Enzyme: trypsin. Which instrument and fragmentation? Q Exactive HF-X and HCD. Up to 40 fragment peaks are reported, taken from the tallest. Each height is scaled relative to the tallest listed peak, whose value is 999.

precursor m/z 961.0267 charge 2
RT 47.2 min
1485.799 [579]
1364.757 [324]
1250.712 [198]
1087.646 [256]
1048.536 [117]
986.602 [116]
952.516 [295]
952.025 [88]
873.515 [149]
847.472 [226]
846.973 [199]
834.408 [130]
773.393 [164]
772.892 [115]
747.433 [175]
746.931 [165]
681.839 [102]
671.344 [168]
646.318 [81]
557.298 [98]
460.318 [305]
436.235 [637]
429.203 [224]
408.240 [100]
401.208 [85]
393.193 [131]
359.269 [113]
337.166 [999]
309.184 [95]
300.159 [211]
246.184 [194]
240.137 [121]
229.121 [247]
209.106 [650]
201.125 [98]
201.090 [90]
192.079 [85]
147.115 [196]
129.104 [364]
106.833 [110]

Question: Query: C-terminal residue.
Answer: Lysine, i.e. K.

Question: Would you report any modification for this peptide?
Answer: The answer is no.

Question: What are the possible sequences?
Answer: {"VEAEKNYTLNEAVTLVK": 0.99}

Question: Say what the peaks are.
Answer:
129.104 y1-H2O
147.115 y1
201.090 int. EA
201.125 a2
229.121 b2
246.184 y2
300.159 b3
359.269 y3
401.208 a4
429.203 b4
460.318 y4
557.298 b5
646.318 b11(2+)
671.344 b6
681.839 b12(2+)
746.931 y13(2+)
747.433 y13(2+)+i
772.892 b14-H2O(2+)
773.393 b14-H2O(2+)+i
834.408 b7
846.973 y15(2+)
847.472 y15(2+)+i
873.515 y8
952.025 parent-H2O(2+)
952.516 parent-NH3(2+)
986.602 y9
1048.536 b9
1087.646 y10
1250.712 y11
1364.757 y12